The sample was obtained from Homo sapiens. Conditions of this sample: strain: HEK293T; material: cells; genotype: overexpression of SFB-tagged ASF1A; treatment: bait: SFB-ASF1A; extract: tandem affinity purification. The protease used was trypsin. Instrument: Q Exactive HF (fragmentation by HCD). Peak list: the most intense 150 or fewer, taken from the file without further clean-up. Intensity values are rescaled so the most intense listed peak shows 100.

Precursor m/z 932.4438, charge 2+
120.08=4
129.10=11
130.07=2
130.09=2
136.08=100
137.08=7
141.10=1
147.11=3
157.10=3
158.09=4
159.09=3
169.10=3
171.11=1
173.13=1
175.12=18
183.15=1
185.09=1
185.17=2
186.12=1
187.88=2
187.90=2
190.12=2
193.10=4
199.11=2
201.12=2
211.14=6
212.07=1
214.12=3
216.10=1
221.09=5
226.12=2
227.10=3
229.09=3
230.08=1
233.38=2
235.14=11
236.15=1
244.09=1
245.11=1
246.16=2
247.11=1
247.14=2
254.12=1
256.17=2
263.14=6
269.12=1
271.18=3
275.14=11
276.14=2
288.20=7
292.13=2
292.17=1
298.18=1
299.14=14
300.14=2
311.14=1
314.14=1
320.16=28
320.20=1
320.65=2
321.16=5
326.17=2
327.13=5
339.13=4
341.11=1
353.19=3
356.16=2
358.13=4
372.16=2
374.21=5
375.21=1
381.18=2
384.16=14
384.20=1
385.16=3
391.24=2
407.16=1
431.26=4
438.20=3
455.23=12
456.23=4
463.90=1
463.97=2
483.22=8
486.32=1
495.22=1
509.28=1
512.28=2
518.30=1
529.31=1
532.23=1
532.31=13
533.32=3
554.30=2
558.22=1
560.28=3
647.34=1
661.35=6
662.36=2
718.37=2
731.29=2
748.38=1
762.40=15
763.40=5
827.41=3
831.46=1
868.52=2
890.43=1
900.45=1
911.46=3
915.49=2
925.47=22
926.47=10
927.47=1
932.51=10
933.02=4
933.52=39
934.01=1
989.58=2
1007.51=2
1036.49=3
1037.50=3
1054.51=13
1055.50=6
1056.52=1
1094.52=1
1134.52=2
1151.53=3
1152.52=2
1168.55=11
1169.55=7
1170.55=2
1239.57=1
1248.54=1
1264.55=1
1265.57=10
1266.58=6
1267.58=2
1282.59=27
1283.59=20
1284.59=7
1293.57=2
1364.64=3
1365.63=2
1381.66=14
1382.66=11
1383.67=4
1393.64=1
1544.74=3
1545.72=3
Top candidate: VGYYVNNEYTETE[Methyl]LR [0.85]
Error: +2.4 ppm | Matched intensity: 72% | From protein: Histone chaperone ASF1A (ASF1A, Q9Y294) | Residues: 109-123 | Precursor neutral mass: 1862.873 Da | Residues the ladder does not order: V1-G2
Annotated peaks: a2 = 129.10 | immonium Y = 136.08 | immonium Y M+1 = 137.08 | b2 = 157.10 | y1-NH3 = 158.09 | y1 = 175.12 | VN-CO internal = 186.12 | GY-CO internal = 193.10 | VN internal = 214.12 | NE-CO internal = 216.10 | GY internal = 221.09 | TE[Methyl]-H2O internal = 227.10 | NN internal = 229.09 | YV-CO internal = 235.14 | YV-CO internal M+1 = 236.15 | NE internal = 244.09 | TE[Methyl] internal = 245.11 | YV internal = 263.14 | y2-NH3 = 271.18 | y2 = 288.20 | a3 = 292.17 | YY-CO internal = 299.14 | YY-CO internal M+1 = 300.14 | b3 = 320.16 | b3 M+1 = 321.16 | YY internal = 327.13 | NNE internal = 358.13 | GYY internal = 384.16 | GYY internal M+1 = 385.16 | NEY internal = 407.16 | y3 = 431.26 | a4 = 455.23 | a4 M+1 = 456.23 | b4 = 483.22 | y4 = 532.31 | y4 M+1 = 533.32 | y5 = 661.35 | y5 M+1 = 662.36 | y6 = 762.40 | y6 M+1 = 763.40 | y7 = 925.47 | y7 M+1 = 926.47 | y7 M+2 = 927.47 | y8-H2O = 1036.49 | y8-H2O M+1 = 1037.50 | y8 = 1054.51 | y8 M+1 = 1055.50 | y9-NH3 = 1151.53 | y9-NH3 M+1 = 1152.52 | y9 = 1168.55 | y9 M+1 = 1169.55 | y9 M+2 = 1170.55 | y10-NH3 = 1265.57 | y10-NH3 M+1 = 1266.58 | y10-NH3 M+2 = 1267.58 | y10 = 1282.59 | y10 M+1 = 1283.59 | y10 M+2 = 1284.59 | y11-NH3 = 1364.64 | y11 = 1381.66 | y11 M+1 = 1382.66 | y11 M+2 = 1383.67 | y12 = 1544.74